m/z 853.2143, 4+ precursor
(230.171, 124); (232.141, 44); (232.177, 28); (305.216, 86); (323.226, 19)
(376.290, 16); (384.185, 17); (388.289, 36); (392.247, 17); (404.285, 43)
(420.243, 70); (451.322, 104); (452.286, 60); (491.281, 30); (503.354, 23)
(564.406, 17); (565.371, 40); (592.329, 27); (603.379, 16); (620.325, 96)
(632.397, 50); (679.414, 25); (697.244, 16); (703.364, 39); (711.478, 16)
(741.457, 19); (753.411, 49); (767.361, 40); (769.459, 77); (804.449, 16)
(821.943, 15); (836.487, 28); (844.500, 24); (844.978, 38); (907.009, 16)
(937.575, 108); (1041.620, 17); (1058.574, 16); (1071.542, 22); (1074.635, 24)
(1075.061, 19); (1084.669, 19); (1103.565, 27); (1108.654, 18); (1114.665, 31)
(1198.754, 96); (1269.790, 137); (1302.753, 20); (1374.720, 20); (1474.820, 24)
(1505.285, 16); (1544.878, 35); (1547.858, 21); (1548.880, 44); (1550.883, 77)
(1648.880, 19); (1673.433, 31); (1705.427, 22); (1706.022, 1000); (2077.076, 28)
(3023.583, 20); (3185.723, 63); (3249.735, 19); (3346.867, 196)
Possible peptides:
- (+304.21)-DAEM(+15.99)PATEK(+304.21)DLAEDAPW(+31.99)K(+304.21)K(+304.21): toss-up
Measured neutral mass: 3408.828 Da
Fragment matches: {"305.216": "tag ion", "392.247": "a1", "420.243": "b1", "451.322": "y1", "491.281": "b2", "592.329": "a3", "620.325": "b3", "703.364": "b4-CH4SO", "767.361": "b4", "907.009": "y10++", "1084.669": "y3-NH3", "1198.754": "y4", "1269.790": "y5", "1648.880": "b10-CH4SO", "1705.427": "precursor++", "2077.076": "b14-CH4SO"}

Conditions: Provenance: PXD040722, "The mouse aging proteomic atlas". Sample species: Mus musculus. Sample conditions: strain: C57BL/6J; genotype: wild type; mixed in run: ages 6, 15, 24 and 30 months. The proteins had been digested by trypsin. Recorded on Orbitrap Fusion Lumos.